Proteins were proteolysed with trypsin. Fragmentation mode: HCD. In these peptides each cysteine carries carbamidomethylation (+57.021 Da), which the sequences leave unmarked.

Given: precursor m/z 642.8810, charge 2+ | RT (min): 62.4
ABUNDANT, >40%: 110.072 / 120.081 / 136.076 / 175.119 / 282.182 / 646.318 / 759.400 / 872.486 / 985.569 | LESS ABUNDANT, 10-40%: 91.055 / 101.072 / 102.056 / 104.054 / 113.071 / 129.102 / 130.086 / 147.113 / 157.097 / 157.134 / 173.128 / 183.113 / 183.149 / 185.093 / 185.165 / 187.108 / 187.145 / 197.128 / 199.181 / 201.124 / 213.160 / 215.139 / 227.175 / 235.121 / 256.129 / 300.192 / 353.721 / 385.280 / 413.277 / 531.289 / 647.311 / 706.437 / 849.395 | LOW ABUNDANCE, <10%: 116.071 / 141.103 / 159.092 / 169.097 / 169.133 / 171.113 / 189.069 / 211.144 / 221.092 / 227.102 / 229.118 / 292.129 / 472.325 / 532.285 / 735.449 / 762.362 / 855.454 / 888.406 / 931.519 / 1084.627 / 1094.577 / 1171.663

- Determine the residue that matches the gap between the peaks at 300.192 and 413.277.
  Observed difference: 113.085. Matching residue: leucine or isoleucine (L/I). Residue mass: 113.084.

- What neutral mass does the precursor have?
  Subtract 1.00728 from the m/z and multiply the result by 2: 1283.747 Da.

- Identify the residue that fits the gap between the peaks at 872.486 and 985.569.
  The separation is 113.083, consistent with leucine or isoleucine (L/I) at residue mass 113.084.

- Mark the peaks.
  immonium E	102.056
internal-SV-H2O	169.097
a2	173.128
y1	175.119
b2-H2O	183.113
internal-VL-CO	185.165
internal-SV	187.108
internal-LL-CO	199.181
b2	201.124
internal-VL	213.160
internal-LL	227.175
internal-ID	229.118
b3-H2O	282.182
b3	300.192
a4	385.280
b4	413.277
y4	531.289
y5	646.318
y6	759.400
y7-NH3	855.454
y7	872.486
y8	985.569
y10	1171.663

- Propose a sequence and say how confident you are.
  * LSVLLIDNLER (confidence 0.99)

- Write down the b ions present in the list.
  b2, b3 and b4.

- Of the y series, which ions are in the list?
  y1, y4, y5, y6, y7, y8 and y10.

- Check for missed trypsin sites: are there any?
  There are none.

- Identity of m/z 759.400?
  You are looking at y6 at m/z 759.400, which corresponds to the last 6 residues (IDNLER), charge 1+.